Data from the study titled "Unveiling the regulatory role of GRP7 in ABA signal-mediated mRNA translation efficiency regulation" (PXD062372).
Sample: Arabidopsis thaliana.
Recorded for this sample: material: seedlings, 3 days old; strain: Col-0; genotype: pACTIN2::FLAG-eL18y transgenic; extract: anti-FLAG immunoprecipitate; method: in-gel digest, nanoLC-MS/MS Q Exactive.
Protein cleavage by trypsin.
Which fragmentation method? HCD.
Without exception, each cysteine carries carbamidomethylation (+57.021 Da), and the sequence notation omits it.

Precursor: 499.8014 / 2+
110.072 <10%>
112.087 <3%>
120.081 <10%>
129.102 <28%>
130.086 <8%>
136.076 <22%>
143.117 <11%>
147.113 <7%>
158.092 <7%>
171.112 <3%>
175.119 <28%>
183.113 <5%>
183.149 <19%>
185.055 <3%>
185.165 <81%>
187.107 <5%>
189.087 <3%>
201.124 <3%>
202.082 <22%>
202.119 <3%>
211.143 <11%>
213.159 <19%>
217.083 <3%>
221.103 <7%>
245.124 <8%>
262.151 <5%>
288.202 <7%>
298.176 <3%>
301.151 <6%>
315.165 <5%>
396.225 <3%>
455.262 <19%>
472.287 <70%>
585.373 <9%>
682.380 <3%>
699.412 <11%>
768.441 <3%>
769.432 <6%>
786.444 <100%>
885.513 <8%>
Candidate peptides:
- IVSNIPISR (prob. 99%)
Formula: C44H79N13O13
Theoretical neutral mass: 997.5920 Da
Mass error: -3.8 ppm
Share of listed intensity explained: 78%
Bonds covered: 7 of 8
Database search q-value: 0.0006
Ions assigned: [(786.444, "y7"), (185.165, "a2"), (472.287, "y4"), (175.119, "y1"), (202.082, "int SN"), (213.159, "b2"), (455.262, "y4-NH3"), (183.149, "int IP-CO"), (211.143, "int IP"), (699.412, "y6"), (585.373, "y5"), (245.124, "y2-NH3"), (885.513, "y8"), (158.092, "y1-NH3"), (301.151, "int VSN"), (183.113, "int IS-H2O"), (262.151, "y2"), (315.165, "int SNI"), (187.107, "int VS"), (768.441, "y7-H2O"), (682.380, "y6-NH3"), (112.087, "imm R-NH3"), (298.176, "int PIS"), (396.225, "b4-H2O"), (201.124, "int IS")]